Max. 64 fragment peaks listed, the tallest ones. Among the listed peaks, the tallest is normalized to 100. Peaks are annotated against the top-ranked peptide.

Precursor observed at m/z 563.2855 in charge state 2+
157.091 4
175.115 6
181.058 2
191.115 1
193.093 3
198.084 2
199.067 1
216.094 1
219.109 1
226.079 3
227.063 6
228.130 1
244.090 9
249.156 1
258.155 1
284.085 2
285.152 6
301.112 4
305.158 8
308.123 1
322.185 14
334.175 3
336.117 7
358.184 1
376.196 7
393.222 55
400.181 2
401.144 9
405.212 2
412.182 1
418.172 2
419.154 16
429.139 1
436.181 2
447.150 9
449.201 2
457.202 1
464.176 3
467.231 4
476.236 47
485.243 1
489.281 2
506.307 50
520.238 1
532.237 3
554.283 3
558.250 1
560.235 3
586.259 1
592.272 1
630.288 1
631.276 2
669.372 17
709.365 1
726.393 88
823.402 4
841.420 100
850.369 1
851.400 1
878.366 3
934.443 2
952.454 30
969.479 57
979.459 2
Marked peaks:
y1 175.115
y2 322.185
y3 393.222
y4 506.307
y5 669.372
y6 726.393
y7 841.420
y8 969.479
y8 2+ 485.243
b3 285.152
b4 400.181
b5 457.202
y2-NH3 305.158
y3-NH3 376.196
y4-NH3 489.281
y6-NH3 709.365
y7-H2O 823.402
y8-NH3 952.454
y8-H2O 2+ 476.236
b9-NH3 934.443
precursor-H2O 2+ 554.283
int(QD) 244.090
int(QDG) 301.112
int(GYI) 334.175
int(DGY) 336.117
int(GYIA) 405.212
int(DGYI) 449.201
int(QDGY) 464.176
Best hit: GVQDGYIAFR
Certainty: 0.99
Competing matches: nothing close
Mods: none; Chemical formula: C51H76N14O15; Intensity explained: 84%; Bond coverage: 8 of 9; Taxon: Pseudomonas phage; Neutral mass: 1124.556 Da

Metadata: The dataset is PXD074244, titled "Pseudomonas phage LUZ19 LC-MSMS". Source organism: Pseudomonas phage LUZ19. The enzyme used for digestion was trypsin. The instrument used was impact II.